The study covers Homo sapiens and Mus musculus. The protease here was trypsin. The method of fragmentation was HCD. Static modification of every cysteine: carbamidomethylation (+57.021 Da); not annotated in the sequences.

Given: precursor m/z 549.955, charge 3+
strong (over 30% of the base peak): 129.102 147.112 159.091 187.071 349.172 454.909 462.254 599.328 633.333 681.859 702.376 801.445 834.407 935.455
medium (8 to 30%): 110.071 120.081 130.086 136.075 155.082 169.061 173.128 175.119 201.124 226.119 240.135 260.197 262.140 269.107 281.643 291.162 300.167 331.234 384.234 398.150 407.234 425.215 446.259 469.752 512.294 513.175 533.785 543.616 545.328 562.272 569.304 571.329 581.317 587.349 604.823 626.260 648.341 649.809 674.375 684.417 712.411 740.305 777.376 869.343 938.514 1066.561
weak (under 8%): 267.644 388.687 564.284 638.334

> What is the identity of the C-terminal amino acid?
The residue is arginine (R).

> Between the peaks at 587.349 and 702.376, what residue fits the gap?
Subtraction gives 115.027, which matches the residue mass of aspartate (D) (115.027).

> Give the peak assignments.
175.119 -> y(1)+; 587.349 -> y(5)+; 702.376 -> y(6)+; 801.445 -> y(7)+; 469.752 -> y(8)++; 1066.561 -> y(10)+; 533.785 -> y(10)++; 569.304 -> y(11)++; 604.823 -> y(12)++; 633.333 -> y(13)++; 681.859 -> y(14)++; 454.909 -> y(14)+++; 187.071 -> b(2)+; 169.061 -> b(2)-H2O+; 226.119 -> int. PGA; 425.215 -> int. PGAAGA; 110.071 -> imm H

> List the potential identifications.
EGVPGAAGAHVDGELLR, probability 99%
Another precursor seems to contribute: MHEDINEEWISDK, 3+, precursor 549.24. Ions: 147.112 -> y(1)+; 262.140 -> y(2)+; 269.107 -> b(2)+; 349.172 -> y(3)+; 398.150 -> b(3)+; 462.254 -> y(4)+; 513.175 -> b(4)+; 626.260 -> b(5)+; 740.305 -> b(6)+; 777.376 -> y(6)+; 869.343 -> b(7)+